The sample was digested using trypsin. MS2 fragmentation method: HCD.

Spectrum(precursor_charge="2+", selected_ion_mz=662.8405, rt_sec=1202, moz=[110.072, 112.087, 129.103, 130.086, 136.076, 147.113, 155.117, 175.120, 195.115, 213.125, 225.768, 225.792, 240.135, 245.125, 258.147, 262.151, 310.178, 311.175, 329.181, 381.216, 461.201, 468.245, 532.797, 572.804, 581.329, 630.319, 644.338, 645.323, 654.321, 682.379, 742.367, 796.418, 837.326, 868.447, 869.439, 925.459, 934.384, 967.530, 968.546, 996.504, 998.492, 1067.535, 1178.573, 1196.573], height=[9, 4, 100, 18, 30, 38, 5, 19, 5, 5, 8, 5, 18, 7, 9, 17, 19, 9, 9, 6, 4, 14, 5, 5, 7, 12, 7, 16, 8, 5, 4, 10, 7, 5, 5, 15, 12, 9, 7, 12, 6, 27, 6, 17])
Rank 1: KEAAENTLSAYK
Chance of being right: 99%
Modified residues: none
Formula: C57H93N15O21
Theoretical neutral mass: 1323.6670 Da
Mass error: -0.5 ppm
Explained intensity: 68%
Cleavages seen: 11 of 11
Precursor neutral mass: 1323.666 Da
Residues the ladder does not order: none
Ion assignments:
- y1, 147.11
- y2, 310.18
- y3, 381.22
- y4, 468.25
- y5, 581.33
- y6, 682.38
- y7, 796.42
- y8, 925.46
- y9, 996.50
- y10, 1067.54
- y11, 1196.57
- b2, 258.15
- b3, 329.18
- b11, 1178.57
- y1-18, 129.10
- y1-17, 130.09
- b2-18, 240.14
- b3-18, 311.18
- b10-17, 998.49
- prec-17^2, 654.32
- immonium Y, 136.08